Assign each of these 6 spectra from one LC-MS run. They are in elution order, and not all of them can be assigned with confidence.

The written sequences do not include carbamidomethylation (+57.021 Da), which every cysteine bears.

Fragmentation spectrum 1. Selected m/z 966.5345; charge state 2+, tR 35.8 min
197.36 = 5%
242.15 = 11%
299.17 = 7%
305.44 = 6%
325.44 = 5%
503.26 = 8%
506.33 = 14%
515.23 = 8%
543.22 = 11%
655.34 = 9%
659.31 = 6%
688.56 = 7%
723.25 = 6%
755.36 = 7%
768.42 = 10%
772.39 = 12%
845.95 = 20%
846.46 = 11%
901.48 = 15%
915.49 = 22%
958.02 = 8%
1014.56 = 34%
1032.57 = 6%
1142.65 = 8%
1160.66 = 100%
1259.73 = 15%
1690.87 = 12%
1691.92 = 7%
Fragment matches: y4 506.33, y10 1160.66, y11 1259.73, y15++ 845.95, b2 242.15, b3 299.17, b7 772.39, y10-H2O 1142.65, y16-NH3++ 901.48, b7-NH3 755.36, p-NH3++ 958.02, int(PGKKED) 655.34
Sequence: IQGPNYVPGKKEDLFVK
Probability correct: 90%
Other possibilities: n/a

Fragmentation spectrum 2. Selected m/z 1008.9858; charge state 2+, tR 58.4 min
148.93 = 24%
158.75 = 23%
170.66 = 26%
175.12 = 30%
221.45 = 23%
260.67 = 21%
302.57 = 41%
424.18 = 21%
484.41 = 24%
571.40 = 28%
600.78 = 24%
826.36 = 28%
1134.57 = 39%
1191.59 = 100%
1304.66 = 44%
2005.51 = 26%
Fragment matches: y1 175.12, y5 571.40, y10 1134.57, y11 1191.59, y12 1304.66, b8 826.36
Sequence: STNGDTHLGGEDFDIALVR
Probability correct: 90%
Other possibilities: n/a

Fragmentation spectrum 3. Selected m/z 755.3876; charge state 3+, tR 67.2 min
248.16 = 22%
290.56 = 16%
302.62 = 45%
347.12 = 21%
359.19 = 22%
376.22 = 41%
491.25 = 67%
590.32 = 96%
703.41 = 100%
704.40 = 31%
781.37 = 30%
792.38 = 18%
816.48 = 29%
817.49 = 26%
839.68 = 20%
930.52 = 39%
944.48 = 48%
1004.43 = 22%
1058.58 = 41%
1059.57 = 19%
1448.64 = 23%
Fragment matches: y2 248.16, y3 376.22, y4 491.25, y5 590.32, y6 703.41, y7 816.48, y8 930.52, y10 1058.58, b6 792.38, b13 1448.64, b14++ 781.37, y3-NH3 359.19, int(WC) 347.12
Sequence: KIWCFGPDTTGANLLVDQTK
Probability correct: 90%
Other possibilities: n/a

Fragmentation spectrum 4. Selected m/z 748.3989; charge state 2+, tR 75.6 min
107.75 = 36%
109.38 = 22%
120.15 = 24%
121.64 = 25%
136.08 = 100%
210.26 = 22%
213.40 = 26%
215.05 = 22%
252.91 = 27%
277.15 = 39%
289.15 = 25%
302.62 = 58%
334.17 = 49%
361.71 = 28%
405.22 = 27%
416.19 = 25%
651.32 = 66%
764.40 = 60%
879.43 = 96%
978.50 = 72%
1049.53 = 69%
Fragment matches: y6 651.32, y7 764.40, y8 879.43, y9 978.50, y10 1049.53, b3 334.17, int(LY) 277.15, immonium Y 136.08
Sequence: GLYLAVDLGGTNFR
Probability correct: 90%
Other possibilities: n/a

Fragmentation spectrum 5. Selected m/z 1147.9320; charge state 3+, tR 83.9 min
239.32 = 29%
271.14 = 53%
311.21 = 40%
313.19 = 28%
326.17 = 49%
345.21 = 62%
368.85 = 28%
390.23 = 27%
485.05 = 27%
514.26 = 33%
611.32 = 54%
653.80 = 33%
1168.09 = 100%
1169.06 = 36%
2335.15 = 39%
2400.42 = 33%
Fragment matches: y3 345.21, b4 313.19, b24 2335.15, b24++ 1168.09, int(PLD) 326.17, int(PLDVW) 611.32
Sequence: AGAIAPLDVWIPAGNTGMEPGKTSFFQALGVPTK
Probability correct: 60%
Other possibilities: other (confidence 40%)

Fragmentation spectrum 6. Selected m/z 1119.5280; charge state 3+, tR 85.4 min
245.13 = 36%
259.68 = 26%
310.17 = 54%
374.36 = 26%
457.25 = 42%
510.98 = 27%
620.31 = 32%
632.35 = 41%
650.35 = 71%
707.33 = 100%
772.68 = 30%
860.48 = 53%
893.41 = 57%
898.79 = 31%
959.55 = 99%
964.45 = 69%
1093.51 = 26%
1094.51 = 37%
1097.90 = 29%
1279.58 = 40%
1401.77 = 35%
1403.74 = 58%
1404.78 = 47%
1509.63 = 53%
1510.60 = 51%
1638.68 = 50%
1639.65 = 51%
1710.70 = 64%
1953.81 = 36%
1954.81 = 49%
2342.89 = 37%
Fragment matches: y2 310.17, y3 457.25, y4 620.31, y5 707.33, y6 893.41, y7 964.45, y8 1093.51, y9 1279.58, y11 1509.63, y12 1638.68, y15 1953.81, b6 650.35, b8 860.48, b9 959.55, b13 1403.74, b6-H2O 632.35, int(PF) 245.13, y15 M+1 1954.81
Sequence: SLASKYPIVSIEDPFAEDDWEAWSYFYK
Probability correct: 99%
Other possibilities: n/a

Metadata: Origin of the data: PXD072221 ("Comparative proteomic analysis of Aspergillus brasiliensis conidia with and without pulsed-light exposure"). Taxon: Aspergillus brasiliensis CBS 101740. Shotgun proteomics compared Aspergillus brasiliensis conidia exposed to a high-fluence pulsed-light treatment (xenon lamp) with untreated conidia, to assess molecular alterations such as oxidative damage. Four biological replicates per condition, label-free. Sample conditions: strain: CBS 101740; material: conidia; treatment: pulsed light; dose: 1.24 J/cm2. Proteins were subjected to digestion with trypsin. These spectra were measured on Q Exactive HF.